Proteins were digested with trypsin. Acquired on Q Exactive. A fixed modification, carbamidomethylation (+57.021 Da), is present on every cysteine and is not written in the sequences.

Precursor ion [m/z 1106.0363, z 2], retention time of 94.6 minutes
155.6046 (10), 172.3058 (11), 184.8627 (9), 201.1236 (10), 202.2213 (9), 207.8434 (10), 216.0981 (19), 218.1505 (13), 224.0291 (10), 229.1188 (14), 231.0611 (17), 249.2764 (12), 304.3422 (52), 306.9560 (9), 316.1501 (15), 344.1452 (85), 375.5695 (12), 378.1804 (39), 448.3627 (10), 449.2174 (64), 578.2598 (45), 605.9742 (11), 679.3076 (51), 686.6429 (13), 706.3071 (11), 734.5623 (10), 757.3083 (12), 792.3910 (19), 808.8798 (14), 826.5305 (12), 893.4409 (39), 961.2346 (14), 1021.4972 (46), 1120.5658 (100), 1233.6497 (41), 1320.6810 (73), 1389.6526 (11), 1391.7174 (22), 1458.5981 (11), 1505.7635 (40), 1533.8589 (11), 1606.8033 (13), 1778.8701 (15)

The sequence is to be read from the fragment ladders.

The precursor, m/z 1106.0363 with charge state 2+, has neutral mass 2210.058 Da.

y series, read from the C-terminus, starting from water plus a proton (19.018):
y2 218.1505: +199.1327 = perhaps A + K (order unknown)
y3 378.1804: +160.0299 = C(+57.02)
y4 449.2174: +71.0370 = A
y5 578.2598: +129.0424 = E
y6 679.3076: +101.0478 = T
y7 792.3910: +113.0834 = L/I
y8 893.4409: +101.0499 = T
y9 1021.4972: +128.0563 = Q
y10 1120.5658: +99.0686 = V
y11 1233.6497: +113.0839 = L/I
y12 1320.6810: +87.0313 = S
y13 1391.7174: +71.0364 = A
y14 1505.7635: +114.0461 = N
y15 1606.8033: +101.0398 = T
MH+ exceeds the last y ion by 604.26, corresponding to an unread stretch

b ladder as read from the N-terminus, with a proton (1.007) as the base:
b2 231.0611: +230.0538 = possibly D + D
b3 344.1452: +113.0841 = L/I
b? 706.3071: +362.1619 = an unread stretch

Given the precursor mass, the b ion at 344.1452 and the y ion at 1606.8033 break bonds that are 261.12 apart: perhaps F + N (order unknown)

From these steps alone: {230.0538}L{261.12}TNASLVQTLTEAC{199.1327}. L stands for leucine or isoleucine, which have the same mass.

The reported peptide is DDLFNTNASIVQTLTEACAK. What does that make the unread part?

230.0538 Da is DD, whose residues add up to 230.054.
261.12 Da is FN, whose residues add up to 261.111.
199.1327 Da is AK, whose residues add up to 199.132.
The peptide's calculated mass is 2210.053 Da.

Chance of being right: 99%
Assignments:
- 201.1236: y2-NH3
- 216.0981: internal NT
- 218.1505: y2
- 229.1188: internal DL
- 231.0611: b2
- 316.1501: a3
- 344.1452: b3
- 378.1804: y3
- 449.2174: y4
- 578.2598: y5
- 679.3076: y6
- 706.3071: b6
- 792.3910: y7
- 893.4409: y8
- 1021.4972: y9
- 1120.5658: y10
- 1233.6497: y11
- 1320.6810: y12
- 1391.7174: y13
- 1505.7635: y14
- 1606.8033: y15